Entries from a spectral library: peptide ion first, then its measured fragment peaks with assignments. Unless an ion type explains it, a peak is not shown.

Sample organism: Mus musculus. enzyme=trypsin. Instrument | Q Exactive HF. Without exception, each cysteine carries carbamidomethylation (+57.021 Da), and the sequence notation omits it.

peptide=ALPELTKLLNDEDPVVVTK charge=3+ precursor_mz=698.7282
129.102[547] <y1-H2O>
130.087[91] <y1-NH3>
147.113[341] <y1>
157.134[999] <a2>
185.129[379] <b2>
230.150[127] <y2-H2O>
248.161[512] <y2>
296.196[110] <internal PVV>
321.713[111] <y6++>
340.185[239] <internal LPE>
347.227[491] <y3>
446.297[221] <y4>
569.326[94] <internal PELTK>
637.356[611] <y17+++>
637.688[856] <y17+++ isotope>
642.419[803] <y6>
682.416[82] <internal PELTKL>
735.402[81] <y13++>
757.443[193] <y7>
842.469[273] <y15++>
907.001[76] <y16++>
955.518[224] <y17++>
1001.501[84] <y9>
1228.632[89] <y11>
1341.710[90] <y12>
Chance of being right: 99%

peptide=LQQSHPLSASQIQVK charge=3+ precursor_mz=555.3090
101.071[339] <imm. Q>
110.071[659] <imm. H>
129.102[566] <y1-H2O>
130.086[300] <y1-NH3>
147.113[519] <y1>
183.149[380] <internal PL-CO>
211.144[176] <internal PL>
216.098[167] <internal QS>
225.098[287] <internal SH>
225.124[460] <b2-NH3>
242.150[908] <b2>
246.181[380] <y2>
357.211[197] <y3-NH3>
374.239[206] <y3>
487.320[239] <y4>
535.816[141] <y10++>
566.300[142] <a5>
584.304[357] <internal PLSASQ>
594.294[153] <b5>
595.338[176] <y11-H2O++>
604.341[146] <y11++>
702.412[218] <y6>
702.881[262] <y13-H2O++>
703.378[503] <y13-NH3++>
766.913[251] <y14-H2O++>
767.407[729] <y14-NH3++>
773.458[209] <y7>
775.913[176] <y14++>
860.481[482] <y8>
973.558[174] <y9>
1070.618[999] <y10>
Chance of being right: 99%